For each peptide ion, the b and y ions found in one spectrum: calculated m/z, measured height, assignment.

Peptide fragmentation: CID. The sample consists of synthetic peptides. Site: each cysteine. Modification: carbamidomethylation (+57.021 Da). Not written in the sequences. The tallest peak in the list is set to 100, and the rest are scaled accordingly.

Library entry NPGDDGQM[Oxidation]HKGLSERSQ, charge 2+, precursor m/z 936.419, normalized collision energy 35
> 390.210 2 = y3
> 499.178 4 = b5
> 519.252 1 = y4
> 606.284 7 = y5
> 687.333 17 = y12²⁺
> 719.368 2 = y6
> 744.847 21 = y13²⁺
> 776.390 19 = y7
> 802.360 5 = y14²⁺
> 819.868 3 = b15²⁺
> 831.294 44 = b8
> 863.384 2 = b16²⁺
> 879.397 16 = y16²⁺
> 904.485 100 = y8
> 968.353 2 = b9
> 1041.544 5 = y9
> 1096.448 4 = b10
> 1188.579 1 = y10
> 1266.553 2 = b12
> 1373.659 9 = y12
> 1482.628 1 = b14
> 1488.686 2 = y13

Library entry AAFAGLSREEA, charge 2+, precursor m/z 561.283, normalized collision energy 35
> 219.098 4 = y2
> 290.150 10 = b3
> 348.140 3 = y3
> 361.187 12 = b4
> 381.193 2 = y7²⁺
> 416.712 24 = y8²⁺
> 418.208 7 = b5
> 452.238 6 = b9²⁺
> 490.246 20 = y9²⁺
> 504.241 14 = y4
> 516.759 100 = b10²⁺
> 525.764 10 = y10²⁺
> 531.293 29 = b6
> 591.273 27 = y5
> 618.325 8 = b7
> 704.357 12 = y6
> 761.379 41 = y7
> 774.426 15 = b8
> 832.416 11 = y8
> 903.468 19 = b9
> 979.484 3 = y9
> 1032.511 1 = b10

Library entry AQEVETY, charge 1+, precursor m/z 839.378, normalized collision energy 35
> 283.129 5 = y2
> 329.146 12 = b3
> 412.171 9 = y3
> 428.214 29 = b4
> 511.240 11 = y4
> 557.257 68 = b5
> 640.282 47 = y5
> 658.304 100 = b6

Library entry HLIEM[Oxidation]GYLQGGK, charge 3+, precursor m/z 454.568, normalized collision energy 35
> 147.113 3 = y1
> 195.111 3 = y4²⁺
> 247.142 1 = b4²⁺
> 251.150 7 = b2
> 261.156 13 = y3
> 320.660 43 = b5²⁺
> 333.184 8 = y6²⁺
> 349.171 15 = b6²⁺
> 361.695 9 = y7²⁺
> 364.234 8 = b3
> 389.214 22 = y4
> 430.702 62 = b7²⁺
> 435.213 17 = y8²⁺
> 487.244 16 = b8²⁺
> 493.277 13 = b4
> 499.734 2 = y9²⁺
> 502.298 100 = y5
> 551.273 7 = b9²⁺
> 556.276 4 = y10²⁺
> 579.784 7 = b10²⁺
> 608.295 2 = b11²⁺
> 612.818 3 = y11²⁺
> 640.312 8 = b5
> 665.362 11 = y6
> 697.334 40 = b6
> 722.383 28 = y7
> 860.397 12 = b7

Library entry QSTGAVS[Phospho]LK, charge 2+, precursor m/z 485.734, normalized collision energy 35
> 147.113 4 = y1
> 216.098 4 = b2
> 260.197 5 = y2
> 299.154 1 = y5²⁺
> 317.146 2 = b3
> 374.167 1 = b4
> 378.189 9 = y7²⁺
> 421.705 5 = y8²⁺
> 427.195 100 = y3
> 445.204 5 = b5
> 526.264 23 = y4
> 544.273 1 = b6
> 597.301 8 = y5
> 654.322 9 = y6
> 711.271 2 = b7
> 755.370 5 = y7
> 824.355 3 = b8
> 842.402 2 = y8

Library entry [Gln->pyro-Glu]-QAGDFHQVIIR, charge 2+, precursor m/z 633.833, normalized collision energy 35
> 288.203 18 = y2
> 355.125 20 = b4
> 383.240 37 = y6²⁺
> 384.159 3 = b7²⁺
> 401.287 44 = y3
> 456.774 100 = y7²⁺
> 500.355 69 = y4
> 502.193 3 = b5
> 514.288 6 = y8²⁺
> 542.799 12 = y9²⁺
> 628.414 39 = y5
> 639.252 16 = b6
> 765.473 66 = y6
> 767.311 48 = b7
> 866.379 38 = b8
> 912.541 7 = y7
> 979.463 28 = b9
> 1092.547 18 = b10

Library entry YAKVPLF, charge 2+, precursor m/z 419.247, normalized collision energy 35
> 166.086 53 = y1
> 235.108 18 = b2
> 279.170 3 = y2
> 280.166 5 = b5²⁺
> 336.708 13 = b6²⁺
> 363.203 4 = b3
> 376.223 13 = y3
> 462.271 14 = b4
> 475.292 4 = y4
> 559.324 6 = b5
> 603.386 41 = y5
> 672.408 100 = b6
> 674.424 10 = y6

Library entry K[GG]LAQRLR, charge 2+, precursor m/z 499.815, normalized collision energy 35
> 175.119 75 = y1
> 286.685 7 = y4²⁺
> 288.203 47 = y2
> 322.204 21 = y5²⁺
> 356.229 50 = b2
> 378.746 25 = y6²⁺
> 412.759 34 = b6²⁺
> 427.266 63 = b3
> 444.304 18 = y3
> 555.325 41 = b4
> 572.363 9 = y4
> 643.400 31 = y5
> 711.426 39 = b5
> 756.484 4 = y6
> 824.510 100 = b6